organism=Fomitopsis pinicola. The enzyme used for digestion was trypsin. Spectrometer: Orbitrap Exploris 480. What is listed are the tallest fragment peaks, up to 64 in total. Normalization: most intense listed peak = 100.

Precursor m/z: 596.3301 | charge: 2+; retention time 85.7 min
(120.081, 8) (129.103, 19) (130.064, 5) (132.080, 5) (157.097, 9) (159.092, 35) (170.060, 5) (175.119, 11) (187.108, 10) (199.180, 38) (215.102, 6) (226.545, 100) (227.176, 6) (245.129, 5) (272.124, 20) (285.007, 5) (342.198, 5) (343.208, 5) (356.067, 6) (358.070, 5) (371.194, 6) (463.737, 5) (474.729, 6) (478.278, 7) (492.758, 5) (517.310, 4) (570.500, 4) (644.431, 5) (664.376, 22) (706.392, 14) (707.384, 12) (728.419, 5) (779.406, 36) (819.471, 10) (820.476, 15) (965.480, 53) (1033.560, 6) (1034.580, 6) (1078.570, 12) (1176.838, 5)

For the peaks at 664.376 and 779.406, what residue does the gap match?
Spacing 115.030 -> aspartate (D), residue mass 115.027.

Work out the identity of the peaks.
175.119 is y1, 517.310 is y4, 664.376 is y5, 779.406 is y6, 965.480 is y7, 1078.570 is y8, 227.176 is b2, 474.729 is y7-NH3^2+, 199.180 is a2, 120.081 is imm F, 159.092 is imm W

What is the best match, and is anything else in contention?
LLWDFQTLR [99%]
Likely also present: GVDVIIDFVGR (2+), giving 157.097 is b2, 272.124 is b3, 371.194 is b4, 478.278 is y4, 706.392 is y6, 819.471 is y7